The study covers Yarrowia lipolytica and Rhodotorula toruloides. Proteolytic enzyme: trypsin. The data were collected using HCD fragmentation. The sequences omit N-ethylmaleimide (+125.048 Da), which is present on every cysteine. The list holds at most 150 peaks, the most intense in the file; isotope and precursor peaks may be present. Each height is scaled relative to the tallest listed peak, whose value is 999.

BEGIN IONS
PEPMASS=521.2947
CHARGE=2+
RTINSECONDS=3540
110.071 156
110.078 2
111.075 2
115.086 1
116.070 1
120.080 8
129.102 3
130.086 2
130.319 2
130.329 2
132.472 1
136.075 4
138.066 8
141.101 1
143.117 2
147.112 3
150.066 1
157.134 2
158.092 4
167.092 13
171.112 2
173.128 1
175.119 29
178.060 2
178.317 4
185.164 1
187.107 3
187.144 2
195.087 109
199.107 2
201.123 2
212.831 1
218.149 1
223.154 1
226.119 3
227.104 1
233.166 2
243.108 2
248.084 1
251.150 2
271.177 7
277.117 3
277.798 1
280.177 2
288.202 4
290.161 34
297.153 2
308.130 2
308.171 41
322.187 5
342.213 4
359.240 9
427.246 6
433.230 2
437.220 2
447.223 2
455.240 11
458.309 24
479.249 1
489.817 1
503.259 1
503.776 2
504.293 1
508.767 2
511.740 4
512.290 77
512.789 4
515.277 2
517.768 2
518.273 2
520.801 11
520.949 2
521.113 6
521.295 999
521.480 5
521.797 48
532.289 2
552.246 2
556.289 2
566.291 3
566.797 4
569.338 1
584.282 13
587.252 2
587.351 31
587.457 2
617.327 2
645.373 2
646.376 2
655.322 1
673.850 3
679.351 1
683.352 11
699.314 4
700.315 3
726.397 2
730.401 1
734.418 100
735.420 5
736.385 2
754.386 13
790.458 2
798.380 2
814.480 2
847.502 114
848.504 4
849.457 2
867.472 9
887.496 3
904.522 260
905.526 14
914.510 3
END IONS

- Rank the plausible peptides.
  HGLFEVALR
Conf.: 99%

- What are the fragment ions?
  175.119 = y1, 288.202 = y2, 359.240 = y3, 458.309 = y4, 587.351 = y5, 734.418 = y6, 847.502 = y7, 904.522 = y8, 195.087 = b2, 308.171 = b3, 455.240 = b4, 584.282 = b5, 683.352 = b6, 754.386 = b7, 867.472 = b8, 158.092 = y1-NH3, 271.177 = y2-NH3, 342.213 = y3-NH3, 569.338 = y5-H2O, 887.496 = y8-NH3, 290.161 = b3-H2O, 849.457 = b8-H2O, 167.092 = a2, 280.177 = a3, 427.246 = a4, 556.289 = a5, 726.397 = a7, 512.290 = precursor-H2O^2+, 521.295 = precursor^2+, 143.117 = GL-CO internal, 171.112 = GL internal, 277.117 = FE internal, 447.223 = GLFE internal, 110.071 = H immonium, 120.080 = F immonium, 111.075 = H immonium 13C, 512.789 = precursor-H2O^2+ 13C, 521.797 = precursor^2+ 13C, 735.420 = y6 13C, 848.504 = y7 13C, 905.526 = y8 13C

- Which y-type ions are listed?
  y1, y2, y3, y4, y5, y6, y7 and y8.

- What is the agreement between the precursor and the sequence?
  By calculation the m/z is 521.2956, which means an error of -1.8 ppm.

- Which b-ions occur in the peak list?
  b2, b3, b4, b5, b6, b7 and b8.

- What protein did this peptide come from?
  Pol II transcription elongation factor (AAT19DRAFT_14716, A0A2T0A8N5, Rhodotorula toruloides), residues 1032 to 1040 (shared; other genes: 3).